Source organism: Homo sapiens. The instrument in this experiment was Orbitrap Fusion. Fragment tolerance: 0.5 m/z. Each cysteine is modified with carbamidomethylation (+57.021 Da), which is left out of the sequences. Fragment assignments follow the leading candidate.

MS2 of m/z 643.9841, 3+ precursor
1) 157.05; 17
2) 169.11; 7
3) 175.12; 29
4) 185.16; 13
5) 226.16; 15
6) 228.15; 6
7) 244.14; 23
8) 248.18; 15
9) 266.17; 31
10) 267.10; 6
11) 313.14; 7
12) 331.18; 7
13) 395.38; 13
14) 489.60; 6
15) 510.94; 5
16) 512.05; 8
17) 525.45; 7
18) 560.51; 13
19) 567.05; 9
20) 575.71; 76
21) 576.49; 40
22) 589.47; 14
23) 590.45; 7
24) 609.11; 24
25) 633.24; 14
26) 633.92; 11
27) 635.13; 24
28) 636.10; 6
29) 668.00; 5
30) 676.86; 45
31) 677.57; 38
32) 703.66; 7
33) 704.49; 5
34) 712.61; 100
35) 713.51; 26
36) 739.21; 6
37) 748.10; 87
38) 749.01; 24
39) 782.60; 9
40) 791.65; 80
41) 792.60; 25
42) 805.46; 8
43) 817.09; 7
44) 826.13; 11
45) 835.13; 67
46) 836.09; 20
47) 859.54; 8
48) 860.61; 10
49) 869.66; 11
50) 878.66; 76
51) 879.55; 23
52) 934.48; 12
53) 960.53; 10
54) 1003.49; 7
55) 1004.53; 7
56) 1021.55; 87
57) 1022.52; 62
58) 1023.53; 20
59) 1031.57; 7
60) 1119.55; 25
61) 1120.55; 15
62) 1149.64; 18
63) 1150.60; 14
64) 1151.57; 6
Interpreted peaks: 157.05 b2-H2O | 175.12 b2 | 185.16 y1 | 244.14 b3-H2O | 331.18 b4-H2O | 395.38 y3 | 525.45 y9 2+ | 567.05 y10-H2O 2+ | 575.71 y10 2+ | 633.24 y11 2+ | 668.00 y12-H2O 2+ | 676.86 y12 2+ | 712.61 y13 2+ | 748.10 y14 2+ | 782.60 y15-H2O 2+ | 791.65 y15 2+ | 817.09 b17 2+ | 826.13 y16-H2O 2+ | 835.13 y16 2+ | 859.54 y7-H2O | 869.66 y17-H2O 2+ | 878.66 y17 2+ | 960.53 y8-H2O | 1031.57 y9-H2O
Likeliest peptide: SSSSSAASDTATSTQR(+10.01)PLR(+10.01) (prob. 99%)
Elemental formula: C62[13C]12H128N18[15N]8O33
Precursor error: +0.1 ppm
Intensity explained: 51%
Bond coverage: 12 of 18
From protein: RNA-binding protein 15 (RBM15, Q96T37)
Observed mass: 1928.930 Da